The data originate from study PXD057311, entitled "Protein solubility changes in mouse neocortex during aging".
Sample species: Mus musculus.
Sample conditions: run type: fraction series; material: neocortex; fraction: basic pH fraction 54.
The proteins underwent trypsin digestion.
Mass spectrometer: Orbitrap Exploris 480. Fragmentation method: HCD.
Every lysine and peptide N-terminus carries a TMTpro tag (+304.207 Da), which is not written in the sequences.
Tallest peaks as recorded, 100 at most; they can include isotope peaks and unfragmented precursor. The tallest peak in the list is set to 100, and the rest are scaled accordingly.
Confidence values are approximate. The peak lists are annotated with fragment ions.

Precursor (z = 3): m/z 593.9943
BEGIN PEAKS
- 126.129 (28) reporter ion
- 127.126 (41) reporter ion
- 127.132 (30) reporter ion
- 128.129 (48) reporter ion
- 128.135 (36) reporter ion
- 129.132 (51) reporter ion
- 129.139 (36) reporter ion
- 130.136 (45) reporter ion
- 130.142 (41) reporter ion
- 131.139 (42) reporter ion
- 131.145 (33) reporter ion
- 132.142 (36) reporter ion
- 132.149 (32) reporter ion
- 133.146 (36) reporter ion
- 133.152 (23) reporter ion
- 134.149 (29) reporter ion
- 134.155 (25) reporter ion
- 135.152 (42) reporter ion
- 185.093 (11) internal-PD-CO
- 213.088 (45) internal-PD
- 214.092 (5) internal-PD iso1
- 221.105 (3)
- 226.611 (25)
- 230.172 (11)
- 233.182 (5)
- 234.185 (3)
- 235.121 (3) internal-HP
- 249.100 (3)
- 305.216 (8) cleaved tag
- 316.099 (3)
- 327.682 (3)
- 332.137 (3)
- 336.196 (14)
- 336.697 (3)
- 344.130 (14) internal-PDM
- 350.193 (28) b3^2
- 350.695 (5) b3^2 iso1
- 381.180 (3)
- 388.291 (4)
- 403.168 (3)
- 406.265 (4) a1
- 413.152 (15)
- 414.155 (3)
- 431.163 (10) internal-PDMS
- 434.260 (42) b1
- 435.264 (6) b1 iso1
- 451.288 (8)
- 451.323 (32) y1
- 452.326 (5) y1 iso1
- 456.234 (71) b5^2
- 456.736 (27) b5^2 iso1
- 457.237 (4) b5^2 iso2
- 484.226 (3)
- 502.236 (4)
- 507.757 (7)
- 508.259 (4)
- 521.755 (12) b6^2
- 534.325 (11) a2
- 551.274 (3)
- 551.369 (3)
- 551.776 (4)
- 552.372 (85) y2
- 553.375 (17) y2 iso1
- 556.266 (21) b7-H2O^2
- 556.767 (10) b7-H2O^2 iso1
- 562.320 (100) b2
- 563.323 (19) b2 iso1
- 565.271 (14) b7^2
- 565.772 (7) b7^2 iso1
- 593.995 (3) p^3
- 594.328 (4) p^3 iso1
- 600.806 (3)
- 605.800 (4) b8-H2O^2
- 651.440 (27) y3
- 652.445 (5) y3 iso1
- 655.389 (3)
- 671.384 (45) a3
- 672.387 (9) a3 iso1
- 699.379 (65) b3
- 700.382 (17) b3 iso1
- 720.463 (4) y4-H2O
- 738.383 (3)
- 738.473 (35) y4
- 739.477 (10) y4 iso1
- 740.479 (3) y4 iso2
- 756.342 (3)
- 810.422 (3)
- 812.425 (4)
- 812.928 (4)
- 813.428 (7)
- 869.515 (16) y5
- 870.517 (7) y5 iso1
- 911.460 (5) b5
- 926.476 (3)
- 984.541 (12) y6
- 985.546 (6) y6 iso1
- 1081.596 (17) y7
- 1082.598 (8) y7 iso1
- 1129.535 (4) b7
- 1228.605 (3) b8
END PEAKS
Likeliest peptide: EQHPDMSVTK
Estimated probability: 99%
Other possibilities: none found
Elemental formula: C64[13C]14H128N16[15N]4O24S; Calculated monoisotopic mass: 1778.9482 Da; Error: +7.2 ppm; Intensity explained: 90%; Observed mass: 1778.961 Da; Order not shown by the fragments: none